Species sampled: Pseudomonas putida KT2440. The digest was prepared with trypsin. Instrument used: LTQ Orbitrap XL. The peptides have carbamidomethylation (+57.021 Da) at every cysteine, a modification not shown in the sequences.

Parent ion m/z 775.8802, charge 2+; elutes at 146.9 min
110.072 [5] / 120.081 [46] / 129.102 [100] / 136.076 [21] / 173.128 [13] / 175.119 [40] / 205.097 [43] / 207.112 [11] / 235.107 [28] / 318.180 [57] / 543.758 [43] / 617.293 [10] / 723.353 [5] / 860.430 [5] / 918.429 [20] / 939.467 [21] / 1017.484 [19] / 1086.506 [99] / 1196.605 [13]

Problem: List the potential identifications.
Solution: GFLFPEHTYFHR (very high, 99%)

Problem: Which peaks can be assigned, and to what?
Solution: {"110.072": "imm(H)", "120.081": "imm(F)", "136.076": "imm(Y)", "175.119": "y1", "205.097": "b2", "318.180": "b3", "543.758": "y8^2+", "617.293": "y9^2+", "723.353": "y5", "1086.506": "y8"}

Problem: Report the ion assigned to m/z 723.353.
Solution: The peak at m/z 723.353 is the ion y5, which here means the last 5 residues (TYFHR), charge 1+.

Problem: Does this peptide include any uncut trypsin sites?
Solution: No missed sites.

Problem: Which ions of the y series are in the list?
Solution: y1, y5, y8 and y9.

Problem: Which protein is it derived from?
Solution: Ribonuclease T (rnt, Q88NW8), residues 41 to 52.